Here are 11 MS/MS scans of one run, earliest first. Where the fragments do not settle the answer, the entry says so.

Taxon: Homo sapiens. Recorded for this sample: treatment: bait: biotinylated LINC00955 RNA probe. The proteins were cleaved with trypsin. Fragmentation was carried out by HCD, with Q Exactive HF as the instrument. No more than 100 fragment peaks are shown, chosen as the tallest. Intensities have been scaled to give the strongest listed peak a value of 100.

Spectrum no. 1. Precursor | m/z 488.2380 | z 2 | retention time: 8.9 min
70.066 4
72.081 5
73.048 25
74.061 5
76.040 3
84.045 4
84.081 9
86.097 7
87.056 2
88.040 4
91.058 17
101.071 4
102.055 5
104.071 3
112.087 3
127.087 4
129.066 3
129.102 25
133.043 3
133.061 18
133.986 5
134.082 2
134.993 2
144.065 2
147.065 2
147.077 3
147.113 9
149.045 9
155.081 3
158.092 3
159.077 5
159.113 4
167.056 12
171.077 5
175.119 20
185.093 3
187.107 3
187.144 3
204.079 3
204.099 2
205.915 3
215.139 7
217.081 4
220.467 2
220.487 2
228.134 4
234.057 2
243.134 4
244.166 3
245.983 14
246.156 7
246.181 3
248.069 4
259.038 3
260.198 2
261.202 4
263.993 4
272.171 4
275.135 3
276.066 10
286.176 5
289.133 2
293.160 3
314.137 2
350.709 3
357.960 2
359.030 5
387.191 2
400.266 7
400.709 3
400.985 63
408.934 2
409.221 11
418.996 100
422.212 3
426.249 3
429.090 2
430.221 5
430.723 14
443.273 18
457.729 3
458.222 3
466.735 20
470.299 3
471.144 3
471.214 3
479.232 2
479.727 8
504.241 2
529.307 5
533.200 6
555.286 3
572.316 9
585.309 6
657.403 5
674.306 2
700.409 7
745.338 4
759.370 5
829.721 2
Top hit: DC(cam)KEPK(carb)R
Reliability: probable
Not ruled out: none found
Elemental formula: C38H66N14O14S
Precursor error: +1.1 ppm
Source protein: CCHC-type zinc finger nucleic acid binding protein (CNBP, P62633)
Protein's organism: Homo sapiens
Residues whose order the peaks leave open: P5-K6
Peak assignments: imm. P at 70.066; imm. E-H2O at 84.045; imm. K-NH3 at 84.081; a1 at 88.040; imm. E at 102.055; imm. R-NH3 at 112.087; imm. C(cam) at 133.043; y1-NH3 at 158.092; y1 at 175.119; a2 at 248.069; b2 at 276.066; y5²⁺ at 350.709; y6-NH3²⁺ at 422.212; y3-NH3 at 426.249; y6²⁺ at 430.723; y3 at 443.273; precursor-H2O²⁺ at 479.232; precursor-NH3²⁺ at 479.727; b4 at 533.200; y4-NH3 at 555.286; y4 at 572.316; y5 at 700.409

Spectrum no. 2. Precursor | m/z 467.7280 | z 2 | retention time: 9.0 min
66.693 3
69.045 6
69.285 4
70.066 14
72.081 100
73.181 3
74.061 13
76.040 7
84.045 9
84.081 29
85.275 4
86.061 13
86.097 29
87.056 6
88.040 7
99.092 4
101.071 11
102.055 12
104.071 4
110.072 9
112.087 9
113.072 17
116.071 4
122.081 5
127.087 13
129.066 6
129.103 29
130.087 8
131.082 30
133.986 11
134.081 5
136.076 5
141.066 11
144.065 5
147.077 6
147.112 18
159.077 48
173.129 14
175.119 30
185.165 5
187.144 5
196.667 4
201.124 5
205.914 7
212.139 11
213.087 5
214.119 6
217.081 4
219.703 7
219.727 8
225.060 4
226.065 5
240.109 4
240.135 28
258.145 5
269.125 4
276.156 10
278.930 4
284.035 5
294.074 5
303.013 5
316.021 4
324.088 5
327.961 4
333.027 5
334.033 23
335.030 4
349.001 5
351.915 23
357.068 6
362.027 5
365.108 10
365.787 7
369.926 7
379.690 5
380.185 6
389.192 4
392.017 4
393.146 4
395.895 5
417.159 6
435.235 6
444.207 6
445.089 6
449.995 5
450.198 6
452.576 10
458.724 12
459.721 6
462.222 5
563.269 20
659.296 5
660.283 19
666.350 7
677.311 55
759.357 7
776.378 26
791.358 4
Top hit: GTVNTE(cam)EK
Reliability: likely
Not ruled out: GTVNTEE(cam)K (unlikely)
Too few site-determining ions to place the modification firmly.
Source protein: RNA-binding protein 25 (RBM25, P49756)
Protein's organism: Homo sapiens
Peak assignments (top candidate): imm. V at 72.081; imm. T at 74.061; imm. E-H2O at 84.045; imm. K-NH3 at 84.081; imm. N at 87.056; imm. E at 102.055; y1-H2O at 129.103; y1-NH3 at 130.087; a2 at 131.082; b2-H2O at 141.066; y1 at 147.112; b2 at 159.077; int TV-CO at 173.129; int TV at 201.124; int VN at 214.119; b3-H2O at 240.135; b3 at 258.145; y2 at 276.156; y6-H2O²⁺ at 379.690; y6-NH3²⁺ at 380.185; int TE(cam)E at 417.159; y3-H2O at 444.207; precursor-H2O²⁺ at 458.724; y3 at 462.222; y4 at 563.269; b6 at 659.296; y5-NH3 at 660.283; y5 at 677.311; y6-NH3 at 759.357; y6 at 776.378

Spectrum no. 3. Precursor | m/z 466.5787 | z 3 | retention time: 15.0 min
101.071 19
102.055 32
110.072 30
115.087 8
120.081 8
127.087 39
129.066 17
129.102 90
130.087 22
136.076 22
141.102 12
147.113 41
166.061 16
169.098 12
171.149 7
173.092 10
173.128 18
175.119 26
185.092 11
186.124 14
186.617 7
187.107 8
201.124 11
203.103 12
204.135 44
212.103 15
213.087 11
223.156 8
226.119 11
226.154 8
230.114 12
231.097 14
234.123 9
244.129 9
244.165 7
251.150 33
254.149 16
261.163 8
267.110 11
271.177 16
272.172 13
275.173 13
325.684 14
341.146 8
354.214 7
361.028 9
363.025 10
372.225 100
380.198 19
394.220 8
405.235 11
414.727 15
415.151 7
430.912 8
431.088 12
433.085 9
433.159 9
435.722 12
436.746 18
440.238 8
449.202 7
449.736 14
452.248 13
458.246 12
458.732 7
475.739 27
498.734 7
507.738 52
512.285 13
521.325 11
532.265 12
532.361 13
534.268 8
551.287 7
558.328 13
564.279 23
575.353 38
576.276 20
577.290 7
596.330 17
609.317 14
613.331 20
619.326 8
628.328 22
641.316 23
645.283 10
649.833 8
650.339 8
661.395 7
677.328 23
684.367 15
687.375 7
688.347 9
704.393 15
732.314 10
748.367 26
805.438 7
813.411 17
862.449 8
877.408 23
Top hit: VK(carb)IHEATGM(ox)PAGK
Reliability: possible
Not ruled out: (carb)-VKIHEATGM(ox)PAGK (possible)
Too few site-determining ions to place the modification firmly.
Source protein: Splicing factor 3A subunit 1 (SF3A1, Q15459)
Protein's organism: Homo sapiens
Peak assignments (top candidate): imm. E at 102.055; imm. H at 110.072; b2-H2O²⁺ at 127.087; y1-H2O at 129.102; y1-NH3 at 130.087; y1 at 147.113; y2-H2O at 186.124; y4²⁺ at 186.617; y2-NH3 at 187.107; y2 at 204.135; int ATG-H2O at 212.103; int PAG at 226.119; int ATG at 230.114; b2-NH3 at 254.149; b4²⁺ at 261.163; b2 at 271.177; y3 at 275.173; b5²⁺ at 325.684; y4-H2O at 354.214; y4 at 372.225; b8²⁺ at 440.238; y10-CH4SO²⁺ at 475.739; y10-H2O²⁺ at 498.734; y10²⁺ at 507.738; y6-CH4SO at 512.285; b4 at 521.325; y11²⁺ at 564.279; y6 at 576.276; y7-CH4SO at 613.331; y12-NH3²⁺ at 641.316; y12²⁺ at 649.833; y12²⁺ M+1 at 650.339; y7 at 677.328; y8-CH4SO at 684.367; y8 at 748.367; y9-CH4SO at 813.411; b8-NH3 at 862.449; y9 at 877.408

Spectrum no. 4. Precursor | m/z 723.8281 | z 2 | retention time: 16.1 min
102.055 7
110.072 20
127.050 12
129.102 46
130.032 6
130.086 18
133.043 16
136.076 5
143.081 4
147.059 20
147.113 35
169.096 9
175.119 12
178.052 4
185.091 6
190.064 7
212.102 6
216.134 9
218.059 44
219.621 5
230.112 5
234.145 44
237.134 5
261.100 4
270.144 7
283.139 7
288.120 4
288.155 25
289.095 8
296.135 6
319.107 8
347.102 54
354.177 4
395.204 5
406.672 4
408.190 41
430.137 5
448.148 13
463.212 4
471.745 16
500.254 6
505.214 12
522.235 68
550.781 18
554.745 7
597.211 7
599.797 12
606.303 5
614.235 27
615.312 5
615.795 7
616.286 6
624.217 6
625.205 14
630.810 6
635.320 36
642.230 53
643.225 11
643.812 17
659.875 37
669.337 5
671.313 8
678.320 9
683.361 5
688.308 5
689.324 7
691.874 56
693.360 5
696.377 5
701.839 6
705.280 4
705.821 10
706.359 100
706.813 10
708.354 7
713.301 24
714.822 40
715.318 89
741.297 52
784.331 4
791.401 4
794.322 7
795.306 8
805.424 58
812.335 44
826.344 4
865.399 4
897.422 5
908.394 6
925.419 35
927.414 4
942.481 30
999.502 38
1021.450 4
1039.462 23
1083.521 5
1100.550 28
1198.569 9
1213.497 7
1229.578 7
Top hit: C(cam)GETGHVAINC(pam)SK
Reliability: probable
Not ruled out: none found
Elemental formula: C57H95N19O21S2
Precursor error: +1.7 ppm
Source protein: CCHC-type zinc finger nucleic acid binding protein (CNBP, P62633)
Protein's organism: Homo sapiens
Residues whose order the peaks leave open: none
Peak assignments: imm. E at 102.055; imm. H at 110.072; y1-H2O at 129.102; y1-NH3 at 130.086; a1 at 133.043; y1 at 147.113; a2 at 190.064; y2-H2O at 216.134; b2 at 218.059; y2 at 234.145; int HV at 237.134; int NC(pam)-CO at 261.100; int GET at 288.120; int NC(pam) at 289.095; int TGH at 296.135; a3 at 319.107; b3 at 347.102; int TGHV at 395.204; b8²⁺ at 406.672; y3 at 408.190; b4-H2O at 430.137; b4 at 448.148; b9²⁺ at 463.212; y8²⁺ at 471.745; y9²⁺ at 500.254; y4 at 522.235; y10²⁺ at 550.781; a6 at 614.235; b6-H2O at 624.217; y5 at 635.320; b6 at 642.230; y12²⁺ at 643.812; y6-NH3 at 689.324; y6 at 706.359; a7 at 713.301; precursor-H2O²⁺ at 714.822; precursor-NH3²⁺ at 715.318; b7 at 741.297; b8-H2O at 794.322; y7 at 805.424; b8 at 812.335; a9 at 897.422; b9 at 925.419; y8 at 942.481; y9 at 999.502; b10-H2O at 1021.450; b10 at 1039.462; y10-NH3 at 1083.521; y10 at 1100.550

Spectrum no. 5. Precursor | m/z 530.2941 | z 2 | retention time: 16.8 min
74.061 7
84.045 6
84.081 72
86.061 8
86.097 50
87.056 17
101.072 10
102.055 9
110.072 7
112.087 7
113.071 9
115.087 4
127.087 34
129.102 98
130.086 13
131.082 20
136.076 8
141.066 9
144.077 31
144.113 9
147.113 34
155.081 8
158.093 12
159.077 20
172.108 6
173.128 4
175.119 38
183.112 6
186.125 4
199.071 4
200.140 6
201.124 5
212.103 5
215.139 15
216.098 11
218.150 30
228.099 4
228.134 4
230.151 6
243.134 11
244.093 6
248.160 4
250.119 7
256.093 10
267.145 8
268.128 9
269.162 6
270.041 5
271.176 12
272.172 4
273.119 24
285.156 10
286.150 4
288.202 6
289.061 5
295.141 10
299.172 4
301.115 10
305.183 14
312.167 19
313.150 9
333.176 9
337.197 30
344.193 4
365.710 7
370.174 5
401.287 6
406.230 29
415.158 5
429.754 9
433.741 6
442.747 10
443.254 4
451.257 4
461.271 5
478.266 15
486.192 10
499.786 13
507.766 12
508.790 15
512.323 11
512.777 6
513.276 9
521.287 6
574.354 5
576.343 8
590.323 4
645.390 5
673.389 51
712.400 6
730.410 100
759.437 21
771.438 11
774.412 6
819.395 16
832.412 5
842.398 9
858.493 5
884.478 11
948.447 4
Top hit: GTK(carb)GPGITGTK
Reliability: probable
Not ruled out: none found
Elemental formula: C44H78N14O16
Precursor error: +1.5 ppm
Source protein: RNA-binding protein 10 (RBM10, P98175)
Protein's organism: Homo sapiens
Residues whose order the peaks leave open: G1-T2, P5-I7
Peak assignments: imm. T at 74.061; imm. K-NH3 at 84.081; imm. L/I at 86.097; y1-H2O at 129.102; y1-NH3 at 130.086; a2 at 131.082; b2-H2O at 141.066; y1 at 147.113; b2 at 159.077; int GPG at 212.103; y2-H2O at 230.151; y2 at 248.160; y3 at 305.183; b3-H2O at 312.167; b3-NH3 at 313.150; y7²⁺ at 337.197; y8²⁺ at 365.710; b4-NH3 at 370.174; y4 at 406.230; y9-NH3²⁺ at 442.747; y9²⁺ at 451.257; precursor-H2O²⁺ at 521.287; y7 at 673.389; y8-H2O at 712.400; y8 at 730.410; y9-NH3 at 884.478

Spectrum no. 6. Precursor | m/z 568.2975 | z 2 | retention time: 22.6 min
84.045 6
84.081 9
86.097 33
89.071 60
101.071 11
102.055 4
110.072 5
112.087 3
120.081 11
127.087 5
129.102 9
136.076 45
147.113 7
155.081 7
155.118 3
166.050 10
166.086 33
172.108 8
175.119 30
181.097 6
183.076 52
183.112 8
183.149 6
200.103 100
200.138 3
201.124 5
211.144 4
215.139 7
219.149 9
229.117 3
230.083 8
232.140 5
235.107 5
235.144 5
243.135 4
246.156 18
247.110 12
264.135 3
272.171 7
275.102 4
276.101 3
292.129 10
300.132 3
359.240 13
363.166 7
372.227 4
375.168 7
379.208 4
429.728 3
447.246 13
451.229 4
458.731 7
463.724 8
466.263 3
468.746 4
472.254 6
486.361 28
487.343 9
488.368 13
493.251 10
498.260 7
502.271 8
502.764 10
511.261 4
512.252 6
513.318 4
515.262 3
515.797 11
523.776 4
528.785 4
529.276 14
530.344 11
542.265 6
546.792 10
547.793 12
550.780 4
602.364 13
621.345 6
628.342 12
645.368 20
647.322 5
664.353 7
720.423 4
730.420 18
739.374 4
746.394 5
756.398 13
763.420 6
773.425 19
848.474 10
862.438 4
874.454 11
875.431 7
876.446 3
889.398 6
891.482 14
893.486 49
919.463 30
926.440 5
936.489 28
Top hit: AQYQDK(carb)LAR
Reliability: probable
Not ruled out: none found
Elemental formula: C48H78N16O16
Precursor error: +2.0 ppm
Residues whose order the peaks leave open: A1-Q2
Peak assignments: imm. Q-NH3 at 84.045; imm. L/I at 86.097; imm. Q at 101.071; imm. R-NH3 at 112.087; imm. Y at 136.076; a2 at 172.108; y1 at 175.119; b2-NH3 at 183.076; b2 at 200.103; y2 at 246.156; y3 at 359.240; b3 at 363.166; y7²⁺ at 468.746; y4-NH3 at 513.318; y8-H2O²⁺ at 523.776; y4 at 530.344; y5-NH3 at 628.342; y5 at 645.368; y6-NH3 at 756.398; y6 at 773.425; y7-NH3 at 919.463; y7 at 936.489

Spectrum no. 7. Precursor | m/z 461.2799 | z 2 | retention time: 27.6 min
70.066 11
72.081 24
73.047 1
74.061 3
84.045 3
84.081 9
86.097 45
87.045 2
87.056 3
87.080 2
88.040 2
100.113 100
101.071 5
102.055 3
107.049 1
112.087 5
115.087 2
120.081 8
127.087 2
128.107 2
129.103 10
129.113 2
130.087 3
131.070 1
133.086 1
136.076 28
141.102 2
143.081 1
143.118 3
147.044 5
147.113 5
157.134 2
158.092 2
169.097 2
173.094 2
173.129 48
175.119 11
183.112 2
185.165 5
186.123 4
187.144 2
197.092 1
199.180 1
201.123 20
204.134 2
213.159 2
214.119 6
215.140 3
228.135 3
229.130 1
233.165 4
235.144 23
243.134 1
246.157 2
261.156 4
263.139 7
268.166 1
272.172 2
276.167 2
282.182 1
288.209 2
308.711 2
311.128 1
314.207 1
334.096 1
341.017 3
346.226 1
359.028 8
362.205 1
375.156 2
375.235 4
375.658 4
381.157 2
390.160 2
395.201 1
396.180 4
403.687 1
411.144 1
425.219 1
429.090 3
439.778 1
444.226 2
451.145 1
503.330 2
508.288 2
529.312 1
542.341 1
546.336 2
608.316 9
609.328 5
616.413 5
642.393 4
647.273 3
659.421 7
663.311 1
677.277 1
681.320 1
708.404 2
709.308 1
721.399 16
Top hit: YVLK(carb)VTR
Reliability: likely
Not ruled out: none found
Peak assignments: imm. V at 72.081; imm. T at 74.061; imm. L/I at 86.097; imm. R-NH3 at 112.087; imm. R at 129.113; imm. Y at 136.076; y1-NH3 at 158.092; y1 at 175.119; a2 at 235.144; b2 at 263.139; y2 at 276.167; y3 at 375.235; b4-H2O at 529.312; y4 at 546.336; y5-NH3 at 642.393; y5 at 659.421

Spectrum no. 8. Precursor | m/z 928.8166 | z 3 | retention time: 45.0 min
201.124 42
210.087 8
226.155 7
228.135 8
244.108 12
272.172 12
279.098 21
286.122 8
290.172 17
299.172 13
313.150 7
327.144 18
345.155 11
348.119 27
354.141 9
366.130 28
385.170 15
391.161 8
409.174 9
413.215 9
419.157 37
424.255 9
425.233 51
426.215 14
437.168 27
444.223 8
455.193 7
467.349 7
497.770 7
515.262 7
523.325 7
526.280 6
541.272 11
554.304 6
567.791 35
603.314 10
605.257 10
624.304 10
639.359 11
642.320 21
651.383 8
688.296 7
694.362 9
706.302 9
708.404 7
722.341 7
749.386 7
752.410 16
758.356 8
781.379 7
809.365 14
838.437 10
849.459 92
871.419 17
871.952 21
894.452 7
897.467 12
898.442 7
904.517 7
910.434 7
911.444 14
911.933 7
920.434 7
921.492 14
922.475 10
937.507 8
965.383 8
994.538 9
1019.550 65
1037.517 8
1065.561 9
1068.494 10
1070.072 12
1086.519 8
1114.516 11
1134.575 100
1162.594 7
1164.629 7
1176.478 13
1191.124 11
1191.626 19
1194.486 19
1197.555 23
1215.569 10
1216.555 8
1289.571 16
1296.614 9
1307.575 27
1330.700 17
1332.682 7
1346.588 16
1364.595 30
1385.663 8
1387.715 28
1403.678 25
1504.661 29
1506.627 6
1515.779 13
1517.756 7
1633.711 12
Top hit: not identified

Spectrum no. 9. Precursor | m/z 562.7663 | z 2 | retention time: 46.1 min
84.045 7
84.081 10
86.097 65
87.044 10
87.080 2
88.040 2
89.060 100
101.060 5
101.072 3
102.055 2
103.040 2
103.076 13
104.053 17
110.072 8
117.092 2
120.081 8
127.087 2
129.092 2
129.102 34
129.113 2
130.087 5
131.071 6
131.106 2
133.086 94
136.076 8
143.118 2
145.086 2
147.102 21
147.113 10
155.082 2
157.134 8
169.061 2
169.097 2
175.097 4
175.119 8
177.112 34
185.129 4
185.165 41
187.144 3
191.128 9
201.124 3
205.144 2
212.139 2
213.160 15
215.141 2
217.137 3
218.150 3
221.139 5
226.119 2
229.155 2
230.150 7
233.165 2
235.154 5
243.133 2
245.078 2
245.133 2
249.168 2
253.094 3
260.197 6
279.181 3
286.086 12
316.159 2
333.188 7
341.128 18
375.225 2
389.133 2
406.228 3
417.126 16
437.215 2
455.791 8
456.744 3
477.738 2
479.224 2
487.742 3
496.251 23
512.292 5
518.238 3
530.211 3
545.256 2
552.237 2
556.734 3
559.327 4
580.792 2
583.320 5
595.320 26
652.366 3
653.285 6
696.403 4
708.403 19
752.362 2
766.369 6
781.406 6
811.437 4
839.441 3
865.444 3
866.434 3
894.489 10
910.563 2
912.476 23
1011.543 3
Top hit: C(pyrocam)AAMLVYGTR
Reliability: likely
Not ruled out: none found
Peak assignments: imm. L/I at 86.097; imm. M at 104.053; imm. R at 129.113; imm. Y at 136.076; y1 at 175.119; b3 at 286.086; y3-NH3 at 316.159; y3 at 333.188; a4 at 389.133; b4 at 417.126; y4-NH3 at 479.224; y4 at 496.251; b5 at 530.211; y5 at 595.320; y6 at 708.403; y7 at 839.441

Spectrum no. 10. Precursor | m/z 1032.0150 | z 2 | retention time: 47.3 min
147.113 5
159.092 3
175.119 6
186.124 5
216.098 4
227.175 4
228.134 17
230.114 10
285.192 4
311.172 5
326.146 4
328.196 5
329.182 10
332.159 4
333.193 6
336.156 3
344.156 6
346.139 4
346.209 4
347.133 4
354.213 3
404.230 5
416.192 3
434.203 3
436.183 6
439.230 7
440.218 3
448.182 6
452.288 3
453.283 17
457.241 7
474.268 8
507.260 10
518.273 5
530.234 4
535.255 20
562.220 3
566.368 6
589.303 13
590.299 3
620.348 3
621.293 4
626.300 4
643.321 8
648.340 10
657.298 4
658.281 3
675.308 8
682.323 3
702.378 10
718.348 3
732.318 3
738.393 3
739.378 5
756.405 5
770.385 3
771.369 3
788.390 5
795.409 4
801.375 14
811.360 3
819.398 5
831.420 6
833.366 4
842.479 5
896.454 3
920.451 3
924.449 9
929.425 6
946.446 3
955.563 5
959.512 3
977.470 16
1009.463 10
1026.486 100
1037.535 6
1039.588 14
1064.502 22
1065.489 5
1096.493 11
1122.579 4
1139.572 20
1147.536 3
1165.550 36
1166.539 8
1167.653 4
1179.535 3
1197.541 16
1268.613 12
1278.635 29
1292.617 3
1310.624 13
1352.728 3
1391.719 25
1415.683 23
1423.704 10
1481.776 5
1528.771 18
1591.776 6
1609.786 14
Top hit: VGKC(triox)VIFEIPGAPDDEAVR
Reliability: probable
Not ruled out: none found
Elemental formula: C89H143N23O31S
Precursor error: +5.5 ppm
Source protein: Splicing factor 45 (RBM17, Q96I25)
Protein's organism: Homo sapiens
Residues whose order the peaks leave open: V1-K3, G11-A12, P13-D15, E16-V18
Peak assignments: y1 at 175.119; b3 at 285.192; y3-NH3 at 328.196; b4 at 436.183; y4-NH3 at 457.241; y4 at 474.268; a5 at 507.260; b5 at 535.255; a6 at 620.348; y12-NH3²⁺ at 626.300; b6 at 648.340; b7 at 795.409; y7 at 801.375; a8 at 896.454; b8 at 924.449; y9 at 929.425; y10-NH3 at 1009.463; y10 at 1026.486; b9 at 1037.535; y11 at 1139.572; y12 at 1268.613; y13 at 1415.683; y14 at 1528.771

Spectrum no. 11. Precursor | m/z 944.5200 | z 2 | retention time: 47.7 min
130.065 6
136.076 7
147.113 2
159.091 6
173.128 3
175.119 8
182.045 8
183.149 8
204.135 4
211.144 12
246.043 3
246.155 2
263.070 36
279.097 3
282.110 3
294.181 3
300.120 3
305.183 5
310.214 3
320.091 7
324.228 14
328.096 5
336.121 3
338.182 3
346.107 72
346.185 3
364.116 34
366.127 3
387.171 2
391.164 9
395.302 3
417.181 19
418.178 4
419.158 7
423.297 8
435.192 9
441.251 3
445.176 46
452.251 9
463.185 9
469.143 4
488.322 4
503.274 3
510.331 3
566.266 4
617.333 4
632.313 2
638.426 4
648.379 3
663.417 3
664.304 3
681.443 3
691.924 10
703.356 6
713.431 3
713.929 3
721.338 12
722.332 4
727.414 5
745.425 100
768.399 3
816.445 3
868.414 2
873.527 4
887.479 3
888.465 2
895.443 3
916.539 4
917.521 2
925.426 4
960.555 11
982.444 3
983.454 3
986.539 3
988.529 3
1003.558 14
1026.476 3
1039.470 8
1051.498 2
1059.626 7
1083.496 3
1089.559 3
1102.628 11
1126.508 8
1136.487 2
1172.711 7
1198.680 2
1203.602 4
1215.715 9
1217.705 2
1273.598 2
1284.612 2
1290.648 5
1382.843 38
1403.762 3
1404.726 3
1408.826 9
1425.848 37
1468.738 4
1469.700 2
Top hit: DM(ox)TVPILVSK(carb)PPVFTGK
Reliability: probable
Not ruled out: none found
Elemental formula: C86H142N20O25S
Precursor error: +4.2 ppm
Source protein: Lipoamide acyltransferase component of branched-chain alpha-keto acid dehydrogenase complex, mitochondrial (DBT, P11182)
Protein's organism: Homo sapiens
Residues whose order the peaks leave open: D1-M2, P5-I6, S9-K10, P12-V13
Peak assignments: y1 at 147.113; int PI-CO at 183.149; y2 at 204.135; int PI at 211.144; b2 at 263.070; int PPV at 294.181; b3-CH4SO at 300.120; y3 at 305.183; int VPI at 310.214; int PIL at 324.228; a3 at 336.121; b3-H2O at 346.107; b3 at 364.116; int VPIL at 423.297; a4 at 435.192; int PPVF at 441.251; b4-H2O at 445.176; y4 at 452.251; b4 at 463.185; int PILVS at 510.331; y6 at 648.379; y13²⁺ at 713.431; y13²⁺ M+1 at 713.929; y7-H2O at 727.414; y7 at 745.425; b7-H2O at 768.399; y9-NH3 at 986.539; y9 at 1003.558; y10 at 1102.628; y11-NH3 at 1198.680; y11 at 1215.715; y13-NH3 at 1408.826; y13 at 1425.848